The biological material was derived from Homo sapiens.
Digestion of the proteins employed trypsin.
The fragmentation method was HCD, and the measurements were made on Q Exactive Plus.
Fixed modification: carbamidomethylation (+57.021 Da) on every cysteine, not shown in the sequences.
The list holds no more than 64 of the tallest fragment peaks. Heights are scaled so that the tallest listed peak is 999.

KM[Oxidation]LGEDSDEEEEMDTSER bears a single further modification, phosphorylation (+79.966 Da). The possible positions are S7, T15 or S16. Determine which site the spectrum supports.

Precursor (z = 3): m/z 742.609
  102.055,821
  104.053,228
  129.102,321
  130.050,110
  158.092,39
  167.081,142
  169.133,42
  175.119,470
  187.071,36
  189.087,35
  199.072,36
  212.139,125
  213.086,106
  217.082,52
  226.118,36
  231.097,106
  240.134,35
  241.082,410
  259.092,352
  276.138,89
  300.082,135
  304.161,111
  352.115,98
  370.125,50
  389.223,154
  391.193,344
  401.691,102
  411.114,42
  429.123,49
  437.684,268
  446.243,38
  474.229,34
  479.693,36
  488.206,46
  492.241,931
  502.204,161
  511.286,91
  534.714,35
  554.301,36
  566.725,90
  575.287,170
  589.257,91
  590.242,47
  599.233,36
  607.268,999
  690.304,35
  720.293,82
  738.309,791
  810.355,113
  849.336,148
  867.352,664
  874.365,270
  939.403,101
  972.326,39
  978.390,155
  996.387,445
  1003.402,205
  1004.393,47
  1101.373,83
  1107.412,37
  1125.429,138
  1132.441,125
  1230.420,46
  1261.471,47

The location is S7: KM[Oxidation]LGEDS[Phospho]DEEEEMDTSER. When tested against y4 at 492.241, y5 at 607.268 and y6 at 738.309, the placement at S7 holds and the placement at T15 does not. Evidence: y4 at 492.241, y5 at 607.268 and y6 at 738.309. Fits S7. Does not fit S16.

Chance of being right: 0.99
Ion assignments: 102.055 is immonium E, 104.053 is immonium M, 158.092 is y1-NH3, 175.119 is y1, 187.071 is internal-GE, 189.087 is internal-TS, 199.072 is internal-DT-H2O, 212.139 is b2-CH4SO, 217.082 is internal-DT, 231.097 is internal-EE-CO, 241.082 is internal-EE-H2O, 259.092 is internal-EE, 276.138 is b2, 304.161 is y2, 389.223 is b3, 391.193 is y3, 437.684 is b8-H3PO4^2, 446.243 is b4, 474.229 is y4-H2O, 492.241 is y4, 502.204 is b9-H3PO4^2, 511.286 is b5-CH4SO, 566.725 is b10-H3PO4^2, 575.287 is b5, 589.257 is y5-H2O, 590.242 is y5-NH3, 607.268 is y5, 690.304 is b6, 720.293 is y6-H2O, 738.309 is y6, 849.336 is y7-H2O, 867.352 is y7, 874.365 is b8-H3PO4, 972.326 is b8, 978.390 is y8-H2O, 996.387 is y8, 1003.402 is b9-H3PO4, 1101.373 is b9, 1107.412 is y9-H2O, 1125.429 is y9, 1132.441 is b10-H3PO4, 1230.420 is b10